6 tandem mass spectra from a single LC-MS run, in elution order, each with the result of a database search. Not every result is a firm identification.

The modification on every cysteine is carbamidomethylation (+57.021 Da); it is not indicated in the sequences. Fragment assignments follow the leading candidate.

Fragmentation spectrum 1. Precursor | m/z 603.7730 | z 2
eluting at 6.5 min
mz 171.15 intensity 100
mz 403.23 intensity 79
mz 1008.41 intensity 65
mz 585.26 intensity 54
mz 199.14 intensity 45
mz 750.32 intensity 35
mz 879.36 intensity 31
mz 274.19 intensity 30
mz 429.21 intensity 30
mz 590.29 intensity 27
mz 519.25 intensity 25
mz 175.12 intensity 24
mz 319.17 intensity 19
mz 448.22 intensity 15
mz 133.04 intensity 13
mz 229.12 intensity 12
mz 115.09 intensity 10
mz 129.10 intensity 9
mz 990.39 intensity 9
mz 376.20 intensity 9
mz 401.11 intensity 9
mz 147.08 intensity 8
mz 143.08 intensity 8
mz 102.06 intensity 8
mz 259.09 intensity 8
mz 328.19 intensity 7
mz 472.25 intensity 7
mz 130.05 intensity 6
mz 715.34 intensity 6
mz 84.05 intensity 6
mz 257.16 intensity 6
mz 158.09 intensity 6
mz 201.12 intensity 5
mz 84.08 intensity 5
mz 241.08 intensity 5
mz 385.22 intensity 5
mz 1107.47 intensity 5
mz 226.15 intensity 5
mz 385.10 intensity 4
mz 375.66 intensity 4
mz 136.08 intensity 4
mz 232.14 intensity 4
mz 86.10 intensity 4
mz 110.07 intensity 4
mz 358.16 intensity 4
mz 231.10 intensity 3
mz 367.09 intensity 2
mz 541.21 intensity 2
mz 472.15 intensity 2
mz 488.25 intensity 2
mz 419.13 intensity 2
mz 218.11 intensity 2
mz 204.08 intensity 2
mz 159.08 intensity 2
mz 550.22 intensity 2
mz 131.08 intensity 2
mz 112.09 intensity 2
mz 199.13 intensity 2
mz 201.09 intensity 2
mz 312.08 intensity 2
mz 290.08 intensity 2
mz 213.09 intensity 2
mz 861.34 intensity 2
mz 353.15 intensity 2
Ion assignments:
175.12	y1 +R
232.14	y2 +G
319.17	y3 +S
448.22	y4 +E
519.25	y5 +A
590.29	y6 +A
750.32	y7 +C
375.66	y7^2
879.36	y8 +E
1008.41	y9 +E
1107.47	y10 +V
199.14	b2 +VV
328.19	b3 +E
158.09	y1-17
990.39	y9-18
171.15	a2
115.09	internal AA-28
143.08	internal AA
201.09	internal AE
201.12	internal VE-28
229.12	internal VE
231.10	internal EE-28
241.08	internal EE-18
259.09	internal EE
290.08	internal EC
358.16	internal VEE
401.11	internal EEC-18
419.13	internal EEC
84.05	Imm-E-18
102.06	Imm-E
112.09	Imm-R-17
133.04	Imm-C(cam)
Likeliest peptide: VVEECAAESGR
Match confidence: 99%
Next best: nothing close
PTMs: only the fixed ones

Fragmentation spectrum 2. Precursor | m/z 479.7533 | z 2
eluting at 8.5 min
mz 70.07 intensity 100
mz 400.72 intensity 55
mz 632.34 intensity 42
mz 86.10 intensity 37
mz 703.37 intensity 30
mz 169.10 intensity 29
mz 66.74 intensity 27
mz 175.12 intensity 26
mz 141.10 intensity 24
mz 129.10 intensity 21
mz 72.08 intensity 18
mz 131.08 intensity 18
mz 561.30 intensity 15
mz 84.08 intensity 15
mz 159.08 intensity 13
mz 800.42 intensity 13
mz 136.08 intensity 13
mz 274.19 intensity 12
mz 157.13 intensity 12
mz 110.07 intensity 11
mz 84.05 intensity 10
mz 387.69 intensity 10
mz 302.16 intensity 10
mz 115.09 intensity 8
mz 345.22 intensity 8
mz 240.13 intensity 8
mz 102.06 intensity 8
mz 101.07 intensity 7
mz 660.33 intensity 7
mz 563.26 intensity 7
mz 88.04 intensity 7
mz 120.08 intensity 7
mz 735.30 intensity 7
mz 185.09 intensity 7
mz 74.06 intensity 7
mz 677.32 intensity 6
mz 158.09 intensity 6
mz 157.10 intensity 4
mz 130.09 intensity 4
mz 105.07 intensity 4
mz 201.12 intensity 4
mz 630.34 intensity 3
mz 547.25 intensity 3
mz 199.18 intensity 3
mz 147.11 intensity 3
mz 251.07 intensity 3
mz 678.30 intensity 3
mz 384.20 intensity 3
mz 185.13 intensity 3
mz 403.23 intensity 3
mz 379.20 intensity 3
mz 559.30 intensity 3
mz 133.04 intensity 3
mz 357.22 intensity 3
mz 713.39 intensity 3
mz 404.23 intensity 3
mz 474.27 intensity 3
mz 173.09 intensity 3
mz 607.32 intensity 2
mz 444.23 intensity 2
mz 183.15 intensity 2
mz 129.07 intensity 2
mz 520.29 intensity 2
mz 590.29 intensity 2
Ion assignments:
175.12	y1 +R
345.22	y3 +GI
474.27	y4 +E
561.30	y5 +S
632.34	y6 +A
703.37	y7 +A
800.42	y8 +P
400.72	y8^2
444.23	y9^2 +S
159.08	b2 +AS
158.09	y1-17
131.08	a2
141.10	internal PA-28
157.10	internal SP-28
169.10	internal PA
185.09	internal SP
240.13	internal PAA
70.07	Imm-P
84.05	Imm-E-18
86.10	Imm-L/I
102.06	Imm-E
Likeliest peptide: ASPAASEGIR
Match confidence: 99%
Next best: nothing close
PTMs: none

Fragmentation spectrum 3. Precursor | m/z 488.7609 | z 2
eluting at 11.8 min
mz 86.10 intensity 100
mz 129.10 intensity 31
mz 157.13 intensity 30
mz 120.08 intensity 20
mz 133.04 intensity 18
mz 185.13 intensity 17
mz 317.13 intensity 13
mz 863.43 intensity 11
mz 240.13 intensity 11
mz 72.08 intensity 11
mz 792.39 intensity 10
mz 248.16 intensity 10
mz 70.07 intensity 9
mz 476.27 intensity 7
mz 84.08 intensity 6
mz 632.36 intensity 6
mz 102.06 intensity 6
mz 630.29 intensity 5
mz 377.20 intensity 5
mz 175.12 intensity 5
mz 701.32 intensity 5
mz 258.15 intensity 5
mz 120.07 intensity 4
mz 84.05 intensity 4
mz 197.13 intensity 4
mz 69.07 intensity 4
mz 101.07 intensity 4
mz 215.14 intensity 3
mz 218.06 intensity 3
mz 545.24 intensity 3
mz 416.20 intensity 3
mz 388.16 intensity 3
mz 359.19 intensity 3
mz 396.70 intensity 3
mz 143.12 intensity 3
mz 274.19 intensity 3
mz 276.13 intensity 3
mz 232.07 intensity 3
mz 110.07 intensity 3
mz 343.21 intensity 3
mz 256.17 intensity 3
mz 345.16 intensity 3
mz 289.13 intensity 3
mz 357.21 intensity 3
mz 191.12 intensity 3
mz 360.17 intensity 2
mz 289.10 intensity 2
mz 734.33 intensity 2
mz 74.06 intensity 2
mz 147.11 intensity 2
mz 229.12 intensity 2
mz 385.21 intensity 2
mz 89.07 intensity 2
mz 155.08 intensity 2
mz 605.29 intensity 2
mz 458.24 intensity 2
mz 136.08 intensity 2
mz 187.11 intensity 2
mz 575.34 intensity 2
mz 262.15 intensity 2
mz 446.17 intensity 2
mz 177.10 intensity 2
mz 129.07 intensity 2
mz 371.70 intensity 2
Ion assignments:
120.07	y1 +T
248.16	y2 +K
377.20	y3 +E
476.27	y4 +V
575.34	y5 +V
632.36	y6 +G
792.39	y7 +C
396.70	y7^2
863.43	y8 +A
185.13	b2 +IA
345.16	b3 +C
102.06	y1-18
359.19	y3-18
157.13	a2
218.06	internal CG
229.12	internal VE
232.07	internal AC
240.13	internal EK-18
256.17	internal GVV
258.15	internal EK
289.10	internal ACG
317.13	internal CGV
357.21	internal VEK
385.21	internal GVVE
416.20	internal CGVV
72.08	Imm-V
74.06	Imm-T
84.05	Imm-E-18
84.08	Imm-K-17
86.10	Imm-L/I
133.04	Imm-C(cam)
Likeliest peptide: IACGVVEKT
Match confidence: 99%
Next best: nothing close
PTMs: only the fixed ones

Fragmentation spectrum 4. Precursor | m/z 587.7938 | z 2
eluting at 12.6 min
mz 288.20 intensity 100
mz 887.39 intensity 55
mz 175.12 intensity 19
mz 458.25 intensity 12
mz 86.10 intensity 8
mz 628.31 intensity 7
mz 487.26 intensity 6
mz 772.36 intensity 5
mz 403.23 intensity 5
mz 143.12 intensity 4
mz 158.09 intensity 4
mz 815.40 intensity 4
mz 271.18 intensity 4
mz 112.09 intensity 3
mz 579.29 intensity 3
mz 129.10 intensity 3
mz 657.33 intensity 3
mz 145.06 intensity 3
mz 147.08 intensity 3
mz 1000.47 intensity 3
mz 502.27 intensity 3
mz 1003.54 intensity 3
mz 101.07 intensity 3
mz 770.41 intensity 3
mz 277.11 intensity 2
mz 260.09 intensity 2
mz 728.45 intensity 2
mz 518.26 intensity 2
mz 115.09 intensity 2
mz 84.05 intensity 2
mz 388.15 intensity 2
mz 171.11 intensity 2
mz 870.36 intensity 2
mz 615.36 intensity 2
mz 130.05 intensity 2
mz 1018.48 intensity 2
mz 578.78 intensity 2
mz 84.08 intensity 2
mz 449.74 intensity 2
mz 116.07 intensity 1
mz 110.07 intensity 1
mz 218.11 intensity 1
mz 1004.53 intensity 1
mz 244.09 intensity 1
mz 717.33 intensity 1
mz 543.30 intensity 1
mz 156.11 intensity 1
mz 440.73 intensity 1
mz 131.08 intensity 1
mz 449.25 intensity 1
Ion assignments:
175.12	y1 +R
288.20	y2 +L
145.06	b2 +GS
388.15	b4 +NE
887.39	b9
1000.47	b10 +L
158.09	y1-17
271.18	y2-17
770.41	y7-17
449.74	y8-18^2
870.36	b9-17
578.78	precursor-18^2
579.29	precursor-17^2
143.12	internal GL-28
171.11	internal GL
244.09	internal NE
84.05	Imm-E-18
86.10	Imm-L/I
112.09	Imm-R-17
Likeliest peptide: GSNENTNGLLR
Match confidence: 80%
Next best: nothing close

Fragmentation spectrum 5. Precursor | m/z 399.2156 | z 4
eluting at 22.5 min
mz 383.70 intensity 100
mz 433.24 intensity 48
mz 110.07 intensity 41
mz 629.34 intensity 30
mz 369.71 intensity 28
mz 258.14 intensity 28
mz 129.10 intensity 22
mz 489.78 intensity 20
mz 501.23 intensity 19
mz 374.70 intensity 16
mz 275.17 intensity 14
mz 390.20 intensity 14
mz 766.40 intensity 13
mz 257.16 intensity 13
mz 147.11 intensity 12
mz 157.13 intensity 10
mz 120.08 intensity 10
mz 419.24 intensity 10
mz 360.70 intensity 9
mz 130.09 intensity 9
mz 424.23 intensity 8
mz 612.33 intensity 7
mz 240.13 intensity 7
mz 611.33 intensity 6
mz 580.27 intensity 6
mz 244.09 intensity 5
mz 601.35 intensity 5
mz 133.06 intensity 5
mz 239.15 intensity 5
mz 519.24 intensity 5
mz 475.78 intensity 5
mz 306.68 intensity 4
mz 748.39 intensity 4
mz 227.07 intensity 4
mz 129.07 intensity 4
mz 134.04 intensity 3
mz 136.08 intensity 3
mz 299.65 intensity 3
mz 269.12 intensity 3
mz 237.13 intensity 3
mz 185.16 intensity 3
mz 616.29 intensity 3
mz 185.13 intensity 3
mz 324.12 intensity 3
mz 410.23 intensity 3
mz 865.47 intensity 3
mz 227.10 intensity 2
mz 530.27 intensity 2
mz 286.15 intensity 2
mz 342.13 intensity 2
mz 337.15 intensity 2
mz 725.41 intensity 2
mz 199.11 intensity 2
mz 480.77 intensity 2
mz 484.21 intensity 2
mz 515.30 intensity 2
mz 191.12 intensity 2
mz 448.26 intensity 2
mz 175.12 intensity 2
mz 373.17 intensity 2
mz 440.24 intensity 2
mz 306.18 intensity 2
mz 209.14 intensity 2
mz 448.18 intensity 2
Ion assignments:
147.11	y1 +K
275.17	y2 +Q
390.20	y3 +D
519.24	y4 +E
616.29	y5 +P
286.15	b2 +ER
530.27	b4 +PF
629.34	b5 +V
766.40	b6 +H
383.70	b6^2
865.47	b7 +V
433.24	b7^2
489.78	b8^2 +L
129.10	y1-18
130.09	y1-17
257.16	y2-18
258.14	y2-17
373.17	y3-17
501.23	y4-18
299.65	y5-18^2
269.12	b2-17
611.33	b5-18
748.39	b6-18
374.70	b6-18^2
424.23	b7-18^2
480.77	b8-18^2
601.35	a5
199.11	internal PE-28
209.14	internal VH-28
227.10	internal PE
237.13	internal VH
244.09	internal DQ
324.12	internal PED-18
342.13	internal PED
110.07	Imm-H
120.08	Imm-F
Likeliest peptide: ERPFVHVLPEDQK
Match confidence: 99%
Next best: nothing close
PTMs: none

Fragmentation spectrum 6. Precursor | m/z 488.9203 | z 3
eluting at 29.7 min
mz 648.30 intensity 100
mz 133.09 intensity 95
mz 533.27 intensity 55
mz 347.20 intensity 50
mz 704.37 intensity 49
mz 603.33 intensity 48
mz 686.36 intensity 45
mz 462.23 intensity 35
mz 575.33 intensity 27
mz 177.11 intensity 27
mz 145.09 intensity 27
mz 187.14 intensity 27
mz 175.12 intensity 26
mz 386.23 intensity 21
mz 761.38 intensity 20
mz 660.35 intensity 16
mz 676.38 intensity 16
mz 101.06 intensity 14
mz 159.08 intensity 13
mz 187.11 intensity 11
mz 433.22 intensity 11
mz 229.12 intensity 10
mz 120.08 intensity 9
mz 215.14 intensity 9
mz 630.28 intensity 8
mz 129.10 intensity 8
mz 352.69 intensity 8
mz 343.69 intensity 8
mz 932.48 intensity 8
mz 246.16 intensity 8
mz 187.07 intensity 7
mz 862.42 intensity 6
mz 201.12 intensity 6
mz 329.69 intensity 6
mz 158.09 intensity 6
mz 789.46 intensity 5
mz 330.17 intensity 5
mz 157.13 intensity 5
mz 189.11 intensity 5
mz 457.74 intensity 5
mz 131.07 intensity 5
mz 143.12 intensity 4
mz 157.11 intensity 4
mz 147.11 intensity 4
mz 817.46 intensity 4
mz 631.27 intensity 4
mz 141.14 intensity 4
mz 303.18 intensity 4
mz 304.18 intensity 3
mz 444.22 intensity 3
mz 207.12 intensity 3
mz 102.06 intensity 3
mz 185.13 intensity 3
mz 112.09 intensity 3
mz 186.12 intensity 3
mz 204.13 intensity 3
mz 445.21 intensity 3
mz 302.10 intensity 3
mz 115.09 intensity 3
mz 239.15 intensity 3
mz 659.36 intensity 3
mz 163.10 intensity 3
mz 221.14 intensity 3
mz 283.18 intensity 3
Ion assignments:
175.12	y1 +R
246.16	y2 +A
347.20	y3 +T
462.23	y4 +D
533.27	y5 +A
648.30	y6 +D
761.38	y7 +L
862.42	y8 +T
304.18	b2 +RF
433.22	b3 +E
603.33	b5 +GL
704.37	b6 +T
352.69	b6^2
817.46	b7 +L
932.48	b8 +D
157.11	y1-18
158.09	y1-17
444.22	y4-18
445.21	y4-17
630.28	y6-18
631.27	y6-17
686.36	b6-18
343.69	b6-18^2
457.74	b8-18^2
575.33	a5
676.38	a6
789.46	a7
159.08	internal EG-28
187.07	internal EG
187.14	internal LT-28
215.14	internal LT
302.10	internal DAD
102.06	Imm-E
112.09	Imm-R-17
120.08	Imm-F
Likeliest peptide: RFEGLTLDADTAR
Match confidence: 99%
Next best: nothing close
PTMs: none

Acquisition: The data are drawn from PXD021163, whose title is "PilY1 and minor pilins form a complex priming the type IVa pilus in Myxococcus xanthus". This sample is of Myxococcus xanthus DK 1622 origin. Conditions of this sample: strain: DK1622 derivative. The enzyme used for digestion was trypsin. The instrument in this experiment was Q Exactive.